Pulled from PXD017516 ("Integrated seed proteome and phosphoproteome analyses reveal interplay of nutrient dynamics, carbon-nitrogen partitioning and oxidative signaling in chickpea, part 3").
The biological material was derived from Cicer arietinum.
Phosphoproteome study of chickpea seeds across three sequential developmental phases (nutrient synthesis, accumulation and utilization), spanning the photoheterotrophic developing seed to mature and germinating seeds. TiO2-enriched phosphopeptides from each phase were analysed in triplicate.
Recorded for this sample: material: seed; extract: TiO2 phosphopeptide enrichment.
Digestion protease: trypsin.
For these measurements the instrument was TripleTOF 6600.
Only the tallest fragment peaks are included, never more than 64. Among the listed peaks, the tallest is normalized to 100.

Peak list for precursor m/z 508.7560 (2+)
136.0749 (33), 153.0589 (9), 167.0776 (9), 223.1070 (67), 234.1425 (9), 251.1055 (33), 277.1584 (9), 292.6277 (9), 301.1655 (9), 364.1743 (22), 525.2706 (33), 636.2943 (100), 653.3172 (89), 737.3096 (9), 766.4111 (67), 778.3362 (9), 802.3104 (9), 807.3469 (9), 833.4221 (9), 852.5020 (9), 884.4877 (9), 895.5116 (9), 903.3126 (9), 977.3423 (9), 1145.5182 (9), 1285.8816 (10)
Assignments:
136.0749,imm Y
223.1070,a2
251.1055,b2
525.2706,y5
636.2943,b6
653.3172,y6
766.4111,y7
Matches:
#1 SYIQGSAYK (very high)
Chemical formula: C46H69N11O15 | Theoretical neutral mass: 1015.4975 Da | Intensity explained: 69% | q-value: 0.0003